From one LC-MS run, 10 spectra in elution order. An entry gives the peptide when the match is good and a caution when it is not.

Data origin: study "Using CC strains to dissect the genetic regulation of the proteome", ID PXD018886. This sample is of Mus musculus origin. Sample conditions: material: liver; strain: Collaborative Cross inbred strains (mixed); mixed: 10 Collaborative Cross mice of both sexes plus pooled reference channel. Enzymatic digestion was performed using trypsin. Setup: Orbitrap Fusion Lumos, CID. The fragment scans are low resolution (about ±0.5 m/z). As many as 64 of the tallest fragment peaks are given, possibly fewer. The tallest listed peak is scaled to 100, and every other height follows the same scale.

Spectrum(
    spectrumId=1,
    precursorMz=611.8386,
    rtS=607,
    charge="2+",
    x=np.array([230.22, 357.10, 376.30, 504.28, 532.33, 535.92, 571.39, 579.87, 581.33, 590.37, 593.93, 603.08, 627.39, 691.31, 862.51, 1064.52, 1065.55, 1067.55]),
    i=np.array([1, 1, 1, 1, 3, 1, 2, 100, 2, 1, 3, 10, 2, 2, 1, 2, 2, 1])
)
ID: [TMT6plex]-MGNPM[Oxidation]AK[TMT6plex]
Match confidence: leaning
Runners-up: -
Measured neutral mass: 1221.663 Da
Fragment annotation:
376.30	y1
504.28	a3
532.33	b3
603.08	precursor-H2O++

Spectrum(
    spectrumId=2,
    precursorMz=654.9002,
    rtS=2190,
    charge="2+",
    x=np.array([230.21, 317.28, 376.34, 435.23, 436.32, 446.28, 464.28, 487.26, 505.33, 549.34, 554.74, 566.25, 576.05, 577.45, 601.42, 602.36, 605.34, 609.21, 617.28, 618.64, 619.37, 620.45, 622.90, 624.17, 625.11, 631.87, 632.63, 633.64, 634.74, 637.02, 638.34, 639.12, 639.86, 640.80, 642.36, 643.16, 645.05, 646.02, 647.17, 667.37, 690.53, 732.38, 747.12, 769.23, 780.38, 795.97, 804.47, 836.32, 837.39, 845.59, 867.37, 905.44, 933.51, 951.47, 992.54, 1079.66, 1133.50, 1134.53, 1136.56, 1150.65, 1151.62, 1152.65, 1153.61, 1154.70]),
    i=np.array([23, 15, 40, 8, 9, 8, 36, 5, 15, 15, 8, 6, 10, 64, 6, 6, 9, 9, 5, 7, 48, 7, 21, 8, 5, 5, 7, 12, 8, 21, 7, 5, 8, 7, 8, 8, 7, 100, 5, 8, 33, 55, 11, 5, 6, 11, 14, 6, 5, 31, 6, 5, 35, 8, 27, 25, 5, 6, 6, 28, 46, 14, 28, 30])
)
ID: [TMT6plex]-SFIINEK[TMT6plex]
Match confidence: confident
Runners-up: -
Molecular formula: C55[13C]8H103N11[15N]2O16 | Intensity explained: 53% | Bond coverage: 6 of 6 | From protein: Eukaryotic translation initiation factor 3 subunit C (Eif3c, Q8R1B4) | Measured neutral mass: 1307.786 Da
Fragment annotation:
317.28	b1
376.34	y1
436.32	a2
446.28	b2-H2O
464.28	b2
487.26	y2-H2O
505.33	y2
549.34	a3
577.45	b3
601.42	y3-H2O
619.37	y3
620.45	y3 iso1
646.02	precursor-H2O++
690.53	b4
732.38	y4
804.47	b5
845.59	y5
933.51	b6
992.54	y6

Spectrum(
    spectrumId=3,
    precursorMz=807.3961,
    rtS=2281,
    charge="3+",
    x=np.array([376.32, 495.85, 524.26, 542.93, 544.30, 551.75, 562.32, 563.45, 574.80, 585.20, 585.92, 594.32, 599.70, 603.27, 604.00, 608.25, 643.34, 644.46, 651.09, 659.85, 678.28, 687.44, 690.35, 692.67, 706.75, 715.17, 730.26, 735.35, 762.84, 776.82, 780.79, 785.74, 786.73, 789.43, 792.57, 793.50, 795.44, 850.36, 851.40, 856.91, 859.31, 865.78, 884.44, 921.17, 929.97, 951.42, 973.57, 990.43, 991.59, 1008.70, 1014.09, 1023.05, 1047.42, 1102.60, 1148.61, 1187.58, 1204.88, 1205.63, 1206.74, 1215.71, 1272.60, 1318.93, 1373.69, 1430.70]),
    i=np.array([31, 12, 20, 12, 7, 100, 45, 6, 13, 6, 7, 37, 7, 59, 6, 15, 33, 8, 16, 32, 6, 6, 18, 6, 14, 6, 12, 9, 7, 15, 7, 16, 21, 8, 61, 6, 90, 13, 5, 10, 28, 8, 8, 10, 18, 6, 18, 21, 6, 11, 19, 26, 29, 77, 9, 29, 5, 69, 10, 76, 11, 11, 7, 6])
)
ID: [TMT6plex]-GPC[Carbamidomethyl]VSENEIGT[Dehydrated]GGTC[Carbamidomethyl]QWK[TMT6plex]
Match confidence: doubtful
Runners-up: [TMT6plex]-GPC[Carbamidomethyl]VSENEIGTGGT[Dehydrated]C[Carbamidomethyl]QWK[TMT6plex], doubtful
Measured neutral mass: 2419.166 Da
Fragment annotation (best match):
376.32	y1
544.30	b3
551.75	b8++
562.32	y2
563.45	y2 iso1
574.80	y8++
603.27	y9++
608.25	b9++
643.34	b4
644.46	b4 iso1
651.09	y10-H2O++
659.85	y10++
678.28	b11++
690.35	y3
706.75	b12++
730.26	b5
735.35	b13++
776.82	b14-H2O++
785.74	b14++
850.36	y4
851.40	y4 iso1
856.91	b15-H2O++
859.31	b6
865.78	b15++
921.17	b16-H2O++
929.97	b16++ or y15-H2O++
951.42	y5
973.57	b7
990.43	y6-H2O
1008.70	y6
1014.09	b17-H2O++
1023.05	b17++
1047.42	y7-H2O
1102.60	b8
1148.61	y8
1187.58	y9-H2O or a9
1205.63	y9
1206.74	y9 iso1
1215.71	b9
1272.60	b10
1318.93	y10
1430.70	y11-NH3

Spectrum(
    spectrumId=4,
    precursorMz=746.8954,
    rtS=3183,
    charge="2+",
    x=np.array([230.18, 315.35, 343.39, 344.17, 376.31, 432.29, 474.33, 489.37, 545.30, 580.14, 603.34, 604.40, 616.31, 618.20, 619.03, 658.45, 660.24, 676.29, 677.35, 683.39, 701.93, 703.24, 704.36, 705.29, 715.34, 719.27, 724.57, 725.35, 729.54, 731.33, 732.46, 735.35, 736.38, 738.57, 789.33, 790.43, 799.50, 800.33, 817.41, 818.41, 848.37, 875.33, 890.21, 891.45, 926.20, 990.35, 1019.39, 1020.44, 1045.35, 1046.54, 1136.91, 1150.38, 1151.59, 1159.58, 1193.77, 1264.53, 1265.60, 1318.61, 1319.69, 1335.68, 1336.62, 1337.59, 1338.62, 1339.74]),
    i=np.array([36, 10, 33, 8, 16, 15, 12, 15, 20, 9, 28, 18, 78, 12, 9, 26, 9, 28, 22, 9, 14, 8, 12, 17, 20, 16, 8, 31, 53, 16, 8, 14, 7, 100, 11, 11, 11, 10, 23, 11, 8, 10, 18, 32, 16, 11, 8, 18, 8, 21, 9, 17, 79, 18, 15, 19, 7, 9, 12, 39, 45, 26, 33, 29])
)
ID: [TMT6plex]-IMETLGGNLC[Carbamidomethyl]R
Match confidence: confident
Runners-up: -
Molecular formula: C59[13C]4H110N17[15N]O19S2 | Intensity explained: 18% | Bond coverage: 6 of 10 | From protein: Aldehyde oxidase 3 (Aox3, G3X982) | Measured neutral mass: 1491.776 Da
Fragment annotation:
315.35	a1
343.39	b1
474.33	b2
545.30	y4-NH3
603.34	b3
676.29	y6
704.36	b4
789.33	y7
799.50	b5-H2O
817.41	b5
818.41	b5 iso1
1019.39	y9
1150.38	y10
1318.61	b10

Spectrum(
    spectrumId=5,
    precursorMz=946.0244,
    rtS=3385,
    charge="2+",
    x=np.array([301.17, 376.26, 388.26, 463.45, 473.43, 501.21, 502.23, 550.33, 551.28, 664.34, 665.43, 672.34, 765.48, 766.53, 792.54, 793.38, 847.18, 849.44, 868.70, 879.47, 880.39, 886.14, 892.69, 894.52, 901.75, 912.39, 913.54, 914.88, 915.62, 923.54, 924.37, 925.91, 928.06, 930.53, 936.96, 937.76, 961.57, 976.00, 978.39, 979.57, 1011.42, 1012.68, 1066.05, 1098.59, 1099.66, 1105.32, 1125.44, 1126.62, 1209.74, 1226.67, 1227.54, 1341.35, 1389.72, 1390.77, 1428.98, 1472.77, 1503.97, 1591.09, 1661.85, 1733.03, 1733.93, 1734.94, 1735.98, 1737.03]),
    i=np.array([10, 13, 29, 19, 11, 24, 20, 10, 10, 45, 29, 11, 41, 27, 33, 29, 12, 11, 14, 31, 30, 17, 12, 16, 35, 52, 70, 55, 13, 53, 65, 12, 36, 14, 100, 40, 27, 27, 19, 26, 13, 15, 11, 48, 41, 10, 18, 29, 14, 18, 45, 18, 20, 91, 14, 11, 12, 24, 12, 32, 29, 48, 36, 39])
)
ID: [TMT6plex]-ASIYQSVFTNSSK[TMT6plex] at M+1
Match confidence: fairly confident
Runners-up: -
Molecular formula: C79[13C]8H138N18[15N]2O26 | Intensity explained: 30% | Bond coverage: 10 of 12 | Measured neutral mass: 1890.034 Da (M+1 peak)
Fragment annotation:
301.17	b1
376.26	y1
388.26	b2
463.45	y2
473.43	a3
501.21	b3
550.33	y3
664.34	y4 or b4
765.48	y5
766.53	y5 iso1
792.54	b5
879.47	b6
894.52	y6-H2O
912.39	y6
961.57	b7-NH3
978.39	b7
1011.42	y7
1098.59	y8
1099.66	y8 iso1
1226.67	y9 or b9
1389.72	y10

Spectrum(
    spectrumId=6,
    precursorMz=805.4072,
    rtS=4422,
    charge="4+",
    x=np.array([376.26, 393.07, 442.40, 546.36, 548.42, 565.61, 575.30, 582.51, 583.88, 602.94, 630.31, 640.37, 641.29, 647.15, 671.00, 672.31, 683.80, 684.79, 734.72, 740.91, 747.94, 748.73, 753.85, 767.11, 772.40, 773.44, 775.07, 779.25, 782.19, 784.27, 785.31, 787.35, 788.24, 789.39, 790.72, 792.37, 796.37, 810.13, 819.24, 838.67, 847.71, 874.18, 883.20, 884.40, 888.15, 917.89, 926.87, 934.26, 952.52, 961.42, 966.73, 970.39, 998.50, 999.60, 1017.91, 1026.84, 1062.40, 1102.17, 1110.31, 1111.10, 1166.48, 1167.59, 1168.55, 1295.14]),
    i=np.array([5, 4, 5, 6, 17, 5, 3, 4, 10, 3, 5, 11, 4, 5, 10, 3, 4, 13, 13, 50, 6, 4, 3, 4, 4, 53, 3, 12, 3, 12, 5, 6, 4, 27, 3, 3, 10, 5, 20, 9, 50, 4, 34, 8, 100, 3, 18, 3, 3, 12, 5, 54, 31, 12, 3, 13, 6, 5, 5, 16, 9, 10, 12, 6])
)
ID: [TMT6plex]-YM[Oxidation]MIVDPAISSAGPAGSYRPYDEGLRR at M+1
Match confidence: tentative
Runners-up: [TMT6plex]-YMM[Oxidation]IVDPAISSAGPAGSYRPYDEGLRR at M+1, tentative
From protein: Lysosomal alpha-glucosidase (Gaa, P70699) | Measured neutral mass: 3217.600 Da (M+1 peak)
Fragment annotation (best match):
393.07	b1
548.42	b7++
583.88	b8++
630.31	y5
640.37	b9++
671.00	b3
684.79	y19+++
734.72	y12++ or y21-H2O+++
740.91	y21+++
779.25	y22+++
784.27	b4
785.31	b4 iso1
819.24	y14++
847.71	y15++
883.20	b5 or y16++
926.87	y17++
961.42	y18-NH3++ or y18-H2O++
970.39	y18++
998.50	b6
999.60	b6 iso1
1026.84	y19++
1110.31	y21++
1166.48	b8
1168.55	y22++

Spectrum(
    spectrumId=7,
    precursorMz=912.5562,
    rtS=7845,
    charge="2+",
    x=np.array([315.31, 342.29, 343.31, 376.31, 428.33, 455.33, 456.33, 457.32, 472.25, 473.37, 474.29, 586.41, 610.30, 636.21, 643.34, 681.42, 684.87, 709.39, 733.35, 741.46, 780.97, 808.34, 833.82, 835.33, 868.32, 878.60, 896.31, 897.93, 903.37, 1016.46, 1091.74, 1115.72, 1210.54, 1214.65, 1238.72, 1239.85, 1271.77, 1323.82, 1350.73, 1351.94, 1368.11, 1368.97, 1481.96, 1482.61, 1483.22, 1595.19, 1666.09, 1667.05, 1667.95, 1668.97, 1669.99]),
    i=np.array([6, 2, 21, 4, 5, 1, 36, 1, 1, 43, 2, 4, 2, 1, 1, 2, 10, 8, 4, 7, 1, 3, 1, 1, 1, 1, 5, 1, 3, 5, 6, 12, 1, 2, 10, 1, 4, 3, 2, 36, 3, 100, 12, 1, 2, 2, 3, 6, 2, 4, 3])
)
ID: [TMT6plex]-IIPGVVD[Dehydrated]GEFLPK[TMT6plex]
Match confidence: tentative
Runners-up: [TMT6plex]-IIPGVVDGE[Dehydrated]FLPK[TMT6plex], doubtful
From protein: Pyrethroid hydrolase Ces2e (Ces2e, Q8BK48) | Measured neutral mass: 1823.098 Da
Fragment annotation (best match):
315.31	a1
343.31	b1
376.31	y1
428.33	a2
456.33	b2
457.32	b2 iso1
473.37	y2
474.29	y2 iso1
586.41	y3
681.42	a5
684.87	y11++
709.39	b5
733.35	y4
741.46	y12++
808.34	b6
1016.46	y7
1091.74	b9
1115.72	y8
1238.72	b10
1239.85	b10 iso1
1271.77	y10
1323.82	a11
1351.94	b11
1368.97	y11
1481.96	y12

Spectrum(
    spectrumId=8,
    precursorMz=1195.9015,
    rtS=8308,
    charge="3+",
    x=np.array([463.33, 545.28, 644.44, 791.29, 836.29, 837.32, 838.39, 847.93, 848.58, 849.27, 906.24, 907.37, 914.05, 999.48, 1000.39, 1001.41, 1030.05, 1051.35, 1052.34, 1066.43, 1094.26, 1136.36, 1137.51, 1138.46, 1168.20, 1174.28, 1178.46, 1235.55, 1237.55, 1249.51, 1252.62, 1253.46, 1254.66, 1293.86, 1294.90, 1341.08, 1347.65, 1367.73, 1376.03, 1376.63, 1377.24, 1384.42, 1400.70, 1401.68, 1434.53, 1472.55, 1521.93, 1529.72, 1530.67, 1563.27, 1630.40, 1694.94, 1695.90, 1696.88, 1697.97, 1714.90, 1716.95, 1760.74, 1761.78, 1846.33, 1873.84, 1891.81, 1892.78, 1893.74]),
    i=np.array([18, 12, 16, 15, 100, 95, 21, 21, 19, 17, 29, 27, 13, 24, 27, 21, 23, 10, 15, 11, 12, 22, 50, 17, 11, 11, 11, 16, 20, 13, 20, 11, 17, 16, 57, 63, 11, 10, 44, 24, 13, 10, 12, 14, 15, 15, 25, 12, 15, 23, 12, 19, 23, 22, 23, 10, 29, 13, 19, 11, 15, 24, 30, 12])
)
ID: [TMT6plex]-VSEVFDC[Carbamidomethyl]WFESGSMPYAQ[Deamidated]VHYPFESK[TMT6plex]
Match confidence: doubtful
Runners-up: [TMT6plex]-VSEVFDC[Carbamidomethyl]WFESGSMPYAQVHYPFESK[TMT6plex] at M+1, doubtful
Measured neutral mass: 3584.683 Da
Fragment annotation (best match):
463.33	y2
545.28	b3
791.29	b5
836.29	y5
848.58	y12++
906.24	b6
914.05	y13++
999.48	y6
1066.43	b7
1094.26	y17++
1136.36	y7
1235.55	y8
1252.62	b8
1253.46	b8 iso1
1293.86	b20++
1341.08	y20++
1376.03	b21++
1695.90	y12
1696.88	y12 iso1

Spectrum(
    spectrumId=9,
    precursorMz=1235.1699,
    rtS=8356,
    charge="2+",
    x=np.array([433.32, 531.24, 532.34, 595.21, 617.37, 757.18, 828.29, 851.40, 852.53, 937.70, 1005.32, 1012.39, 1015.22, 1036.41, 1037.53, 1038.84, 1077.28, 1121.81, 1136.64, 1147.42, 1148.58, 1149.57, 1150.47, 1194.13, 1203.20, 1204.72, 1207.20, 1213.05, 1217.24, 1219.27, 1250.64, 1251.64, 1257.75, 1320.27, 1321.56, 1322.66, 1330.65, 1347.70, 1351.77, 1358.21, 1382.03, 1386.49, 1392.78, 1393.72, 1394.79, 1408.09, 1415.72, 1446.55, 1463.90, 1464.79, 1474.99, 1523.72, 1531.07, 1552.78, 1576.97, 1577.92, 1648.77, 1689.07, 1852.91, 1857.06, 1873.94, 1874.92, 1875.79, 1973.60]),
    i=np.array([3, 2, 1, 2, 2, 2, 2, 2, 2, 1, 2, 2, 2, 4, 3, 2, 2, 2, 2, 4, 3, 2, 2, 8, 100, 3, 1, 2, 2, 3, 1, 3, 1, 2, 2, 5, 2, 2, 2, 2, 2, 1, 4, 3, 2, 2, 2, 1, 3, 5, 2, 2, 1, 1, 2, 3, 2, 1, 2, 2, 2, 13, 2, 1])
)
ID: [TMT6plex]-M[Oxidation]SMPEALAAATINAAYALGK[TMT6plex] at M+1
Match confidence: leaning
Runners-up: [TMT6plex]-MSM[Oxidation]PEALAAATINAAYALGK[TMT6plex] at M+1, doubtful
From protein: Probable imidazolonepropionase (Amdhd1, Q9DBA8) | Measured neutral mass: 2468.325 Da (M+1 peak)
Fragment annotation (best match):
433.32	y2
617.37	y4
1005.32	b7
1036.41	y8
1037.53	y8 iso1
1147.42	b9
1148.58	b9 iso1
1321.56	y11
1392.78	y12
1393.72	y12 iso1
1463.90	y13
1873.94	y17

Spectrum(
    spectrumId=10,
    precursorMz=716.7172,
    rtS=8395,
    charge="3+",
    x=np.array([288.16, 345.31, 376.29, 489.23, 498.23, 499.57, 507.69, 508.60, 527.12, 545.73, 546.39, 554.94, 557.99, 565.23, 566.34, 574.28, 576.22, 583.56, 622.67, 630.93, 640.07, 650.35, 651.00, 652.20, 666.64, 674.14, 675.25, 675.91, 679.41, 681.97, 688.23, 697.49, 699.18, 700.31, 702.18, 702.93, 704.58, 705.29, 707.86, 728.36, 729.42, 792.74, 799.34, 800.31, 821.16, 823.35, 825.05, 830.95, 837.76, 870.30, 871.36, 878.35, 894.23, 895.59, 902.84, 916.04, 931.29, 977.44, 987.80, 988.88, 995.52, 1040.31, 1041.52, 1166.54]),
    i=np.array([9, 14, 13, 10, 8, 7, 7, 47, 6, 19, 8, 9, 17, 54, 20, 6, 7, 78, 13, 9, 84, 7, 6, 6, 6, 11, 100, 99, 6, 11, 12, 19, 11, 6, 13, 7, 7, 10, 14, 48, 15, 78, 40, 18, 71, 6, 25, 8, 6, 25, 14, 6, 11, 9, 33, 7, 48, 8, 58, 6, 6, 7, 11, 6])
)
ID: [TMT6plex]-FLDSMATLGLAAYGYGIR
Match confidence: confident
Runners-up: -
Molecular formula: C96[13C]4H155N22[15N]O27S | Intensity explained: 63% | Bond coverage: 13 of 17 | Measured neutral mass: 2147.130 Da
Fragment annotation:
288.16	y2
345.31	y3
554.94	b8++
565.23	y5
566.34	y5 iso1
574.28	b9-H2O++
583.56	b9++
630.93	b10-H2O++
640.07	b10++
675.25	b11++
728.36	y6
729.42	y6 iso1
792.74	b13++
799.34	y7
800.31	y7 iso1
821.16	b14++
823.35	b5
870.30	y8
871.36	y8 iso1
894.23	b6
902.84	b15++
931.29	b16++
977.44	b7-H2O
987.80	b17++
995.52	b7